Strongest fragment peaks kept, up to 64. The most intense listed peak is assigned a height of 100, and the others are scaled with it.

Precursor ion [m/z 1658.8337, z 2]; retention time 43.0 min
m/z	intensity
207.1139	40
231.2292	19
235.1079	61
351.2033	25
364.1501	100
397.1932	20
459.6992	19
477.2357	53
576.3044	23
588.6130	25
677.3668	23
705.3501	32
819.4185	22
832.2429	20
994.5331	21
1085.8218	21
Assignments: 207.1139 [a2], 235.1079 [b2], 351.2033 [y3], 364.1501 [b3], 477.2357 [b4], 576.3044 [b5], 705.3501 [b6], 994.5331 [y10]
Sequence: SFELVEVNPILDEHNETATLATELAASAFGK
Estimated confidence: uncertain, 60%
Not ruled out: another sequence or form, uncertain, 40%
Neutral mass: 3315.653 Da

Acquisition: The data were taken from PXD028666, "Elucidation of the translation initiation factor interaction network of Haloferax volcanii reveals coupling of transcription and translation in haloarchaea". Sample organism: Haloferax volcanii. Sample conditions: material: cytoplasmic extract, nickel affinity eluate; extract: His6-tag co-affinity isolation, tryptic digest. Cleavage enzyme: trypsin. These are HCD spectra acquired on LTQ Orbitrap Velos.